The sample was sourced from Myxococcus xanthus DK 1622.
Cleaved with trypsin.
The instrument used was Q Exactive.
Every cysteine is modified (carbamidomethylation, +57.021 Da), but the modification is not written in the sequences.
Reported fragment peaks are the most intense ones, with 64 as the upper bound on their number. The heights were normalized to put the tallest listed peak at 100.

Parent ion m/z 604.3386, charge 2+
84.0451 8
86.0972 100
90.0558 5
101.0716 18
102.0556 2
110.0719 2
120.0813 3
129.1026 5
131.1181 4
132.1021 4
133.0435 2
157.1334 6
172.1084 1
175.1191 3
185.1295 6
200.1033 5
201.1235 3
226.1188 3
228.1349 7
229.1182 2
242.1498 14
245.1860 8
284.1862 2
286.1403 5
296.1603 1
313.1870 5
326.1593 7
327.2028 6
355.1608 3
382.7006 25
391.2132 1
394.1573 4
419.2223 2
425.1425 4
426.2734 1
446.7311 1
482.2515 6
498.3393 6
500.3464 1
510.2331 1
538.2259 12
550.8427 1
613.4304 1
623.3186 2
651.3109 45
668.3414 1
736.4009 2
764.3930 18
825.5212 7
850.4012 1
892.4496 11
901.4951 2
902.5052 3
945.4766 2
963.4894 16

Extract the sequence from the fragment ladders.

The precursor ion at m/z 604.3386 carries charge 2+, so its neutral mass is 1206.663 Da.

b ladder, starting at 1.007 for a proton, read from the N-terminus:
b ion 425.1425: +424.1352 = an unread stretch
b ion 538.2259: +113.0834 = L/I
b ion 651.3109: +113.0850 = L/I
b ion 764.3930: +113.0821 = L/I
b ion 892.4496: +128.0566 = Q
b ion 963.4894: +71.0398 = A
Delta mass, final b ion to full peptide (MH+ minus water): 226.17 = possibly L/I + L/I

Sequence with mass gaps: <424.1352>LLLQA<226.17>. Leu and Ile weigh the same, so both are written L.

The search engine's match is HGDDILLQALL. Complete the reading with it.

- HGDD: calculated 424.134, observed 424.1352
- LL: calculated 226.168, observed 226.17
The peptide's calculated mass is 1206.661 Da.

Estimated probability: 0.99
Explained peaks: 84.0451 is imm(Q-NH3), 86.0972 is imm(L/I), 101.0716 is imm(Q), 110.0719 is imm(H), 132.1021 is y1, 157.1334 is AL-CO internal, 172.1084 is QA-CO internal, 185.1295 is AL internal, 200.1033 is QA internal, 201.1235 is DI-CO internal, 229.1182 is DI internal, 242.1498 is LQ internal, 245.1860 is y2, 313.1870 is LQA internal, 326.1593 is b6²⁺, 382.7006 is b7²⁺, 425.1425 is b4, 426.2734 is y4-H2O, 446.7311 is b8²⁺, 482.2515 is b9²⁺, 510.2331 is a5, 538.2259 is b5, 623.3186 is a6, 651.3109 is b6, 736.4009 is a7, 764.3930 is b7, 892.4496 is b8, 945.4766 is b9-H2O, 963.4894 is b9